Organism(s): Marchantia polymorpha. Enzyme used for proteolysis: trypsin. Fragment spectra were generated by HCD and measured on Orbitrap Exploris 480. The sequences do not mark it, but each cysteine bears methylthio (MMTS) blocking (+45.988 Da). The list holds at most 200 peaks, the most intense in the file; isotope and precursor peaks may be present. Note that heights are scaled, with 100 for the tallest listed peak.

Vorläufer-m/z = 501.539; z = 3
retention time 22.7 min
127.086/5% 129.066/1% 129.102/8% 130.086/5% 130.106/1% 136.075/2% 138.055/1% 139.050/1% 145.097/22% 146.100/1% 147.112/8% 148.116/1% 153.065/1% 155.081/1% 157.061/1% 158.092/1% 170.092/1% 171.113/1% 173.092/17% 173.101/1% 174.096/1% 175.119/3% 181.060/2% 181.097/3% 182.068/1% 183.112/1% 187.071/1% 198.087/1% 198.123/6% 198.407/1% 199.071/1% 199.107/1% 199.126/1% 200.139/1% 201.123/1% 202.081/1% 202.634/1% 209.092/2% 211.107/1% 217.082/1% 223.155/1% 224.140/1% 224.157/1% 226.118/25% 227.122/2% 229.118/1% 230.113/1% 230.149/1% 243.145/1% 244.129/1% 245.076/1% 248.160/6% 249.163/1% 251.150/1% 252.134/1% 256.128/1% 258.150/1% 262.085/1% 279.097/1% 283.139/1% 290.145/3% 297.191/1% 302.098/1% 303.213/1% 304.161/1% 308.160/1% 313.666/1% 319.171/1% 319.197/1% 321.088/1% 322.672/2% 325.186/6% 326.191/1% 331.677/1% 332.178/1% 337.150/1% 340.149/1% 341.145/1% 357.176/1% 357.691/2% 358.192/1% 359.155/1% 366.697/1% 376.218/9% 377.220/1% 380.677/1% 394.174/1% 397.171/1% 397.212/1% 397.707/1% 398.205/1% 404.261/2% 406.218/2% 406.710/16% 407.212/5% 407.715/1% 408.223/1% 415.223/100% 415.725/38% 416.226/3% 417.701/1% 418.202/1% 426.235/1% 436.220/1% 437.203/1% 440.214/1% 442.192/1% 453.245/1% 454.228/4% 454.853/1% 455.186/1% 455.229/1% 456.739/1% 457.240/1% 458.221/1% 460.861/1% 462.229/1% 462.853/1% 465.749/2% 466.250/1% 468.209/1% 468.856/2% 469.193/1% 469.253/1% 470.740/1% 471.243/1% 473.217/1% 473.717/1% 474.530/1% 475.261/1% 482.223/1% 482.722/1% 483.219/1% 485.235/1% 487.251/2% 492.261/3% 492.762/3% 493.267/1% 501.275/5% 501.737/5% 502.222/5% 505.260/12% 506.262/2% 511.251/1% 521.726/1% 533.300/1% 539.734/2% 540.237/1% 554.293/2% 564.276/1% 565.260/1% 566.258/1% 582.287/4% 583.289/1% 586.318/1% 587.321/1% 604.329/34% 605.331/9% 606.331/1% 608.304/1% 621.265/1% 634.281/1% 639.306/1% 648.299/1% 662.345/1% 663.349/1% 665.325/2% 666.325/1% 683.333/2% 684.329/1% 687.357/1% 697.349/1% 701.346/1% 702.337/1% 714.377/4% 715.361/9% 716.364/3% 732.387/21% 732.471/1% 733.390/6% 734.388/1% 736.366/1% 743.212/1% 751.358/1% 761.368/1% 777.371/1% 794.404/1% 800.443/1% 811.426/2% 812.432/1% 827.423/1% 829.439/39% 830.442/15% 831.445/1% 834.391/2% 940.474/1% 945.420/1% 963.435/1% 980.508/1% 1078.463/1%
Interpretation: NM[+15.9949]YDEGDEETKR, probability 0.90
PTMs: oxidation on M2
Calculated mass: 1501.5991 Da
Share of listed intensity explained: 5%
Cleavages seen: 10 of 11
Measured neutral mass: 1501.595 Da
Residues whose order the peaks leave open: N1-M2
Peak identities: Y immonium at 136.08, y(1)-NH3+ at 158.09, y(1)+ at 175.12, b(2)-CH4SO+ at 198.09, y(3)++ at 202.63, y(4)-H2O++ at 258.15, b(2)+ at 262.09, y(2)+ at 303.21, y(5)-H2O++ at 322.67, y(5)++ at 331.68, y(5)++ iso1 at 332.18, y(6)-NH3++ at 380.68, y(3)+ at 404.26, y(7)++ at 417.70, y(7)++ iso1 at 418.20, y(8)-H2O++ at 473.22, y(8)-H2O++ iso1 at 473.72, y(8)++ at 482.22, y(8)++ iso1 at 482.72, y(4)+ at 533.30, y(9)++ at 539.73, y(9)++ iso1 at 540.24, y(10)++ at 621.27, y(5)+ at 662.35, y(5)+ iso1 at 663.35, y(6)+ at 777.37, y(7)+ at 834.39, y(8)-H2O+ at 945.42, y(8)+ at 963.44, y(9)+ at 1078.46